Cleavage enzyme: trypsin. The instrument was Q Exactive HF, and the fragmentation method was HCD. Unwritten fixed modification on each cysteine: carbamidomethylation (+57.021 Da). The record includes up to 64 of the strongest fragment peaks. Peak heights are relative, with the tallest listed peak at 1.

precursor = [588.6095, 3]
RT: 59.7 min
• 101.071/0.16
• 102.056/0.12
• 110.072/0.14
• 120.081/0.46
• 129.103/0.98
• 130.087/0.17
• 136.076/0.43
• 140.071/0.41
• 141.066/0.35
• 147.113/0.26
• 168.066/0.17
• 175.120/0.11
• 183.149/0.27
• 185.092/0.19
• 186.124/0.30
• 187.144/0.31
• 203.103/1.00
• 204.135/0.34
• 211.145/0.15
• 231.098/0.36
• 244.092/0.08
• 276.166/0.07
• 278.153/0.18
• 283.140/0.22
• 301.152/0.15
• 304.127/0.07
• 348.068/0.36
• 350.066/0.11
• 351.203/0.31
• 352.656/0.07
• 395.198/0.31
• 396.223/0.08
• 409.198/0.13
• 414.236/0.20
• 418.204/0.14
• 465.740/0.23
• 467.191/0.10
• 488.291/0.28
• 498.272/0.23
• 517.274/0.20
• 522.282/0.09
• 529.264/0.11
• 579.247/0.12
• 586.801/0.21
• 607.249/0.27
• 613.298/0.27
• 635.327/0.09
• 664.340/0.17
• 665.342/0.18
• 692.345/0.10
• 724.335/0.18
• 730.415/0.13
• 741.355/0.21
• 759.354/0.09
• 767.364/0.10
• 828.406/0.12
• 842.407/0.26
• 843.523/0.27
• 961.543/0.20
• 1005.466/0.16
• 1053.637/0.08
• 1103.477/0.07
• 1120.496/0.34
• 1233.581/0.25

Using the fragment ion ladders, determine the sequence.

With a charge of 3+, the precursor at m/z 588.6095 amounts to 1762.807 Da as a neutral molecule.

y series | from C-terminus | start H2O + H+ (19.018):
y1 147.113: +128.095 = K
y2 204.135: +57.022 = G
y3 351.203: +147.068 = F
y4 498.272: +147.069 = F
y5 613.298: +115.026 = D
y6 741.355: +128.057 = Q
y7 842.407: +101.052 = T
y8 1005.466: +163.059 = Y
y9 1120.496: +115.030 = D
y10 1233.581: +113.085 = L/I
From the final y ion to the full peptide (MH+): 530.23 = an unread stretch

For the b series, read from the N-terminus and start from a proton (1.007):
b2 231.098: +230.091 = possibly E + T, or M + V (order not shown)
b ion 759.354: +528.256 = an unread stretch

b 231.098 plus y 1233.581 differs from the neutral mass plus two protons by 300.14 = possibly H + Y, or N + W (order not shown)

Partial sequence: {230.091}{300.14}LDYTQDFFGK. Any L could be I.

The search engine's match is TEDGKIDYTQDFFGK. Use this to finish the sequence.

230.091 = TE (calculated 230.090)
300.14 = DGK (calculated 300.143)
Whole peptide: calculated 1762.805 Da, measured 1762.807.

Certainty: 0.99
Peak annotations: 101.07 immonium Q; 102.06 immonium E; 120.08 immonium F; 129.10 y1-H2O; 130.09 y1-NH3; 136.08 immonium Y; 147.11 y1; 186.12 y2-H2O; 203.10 a2; 204.14 y2; 231.10 b2; 301.15 internal DGK; 351.20 y3; 414.24 internal DGKI; 467.19 internal DFFG; 498.27 y4; 613.30 y5; 724.34 y6-NH3; 741.36 y6; 759.35 b7; 767.36 y13^2; 842.41 y7; 1005.47 y8; 1103.48 y9-NH3; 1120.50 y9; 1233.58 y10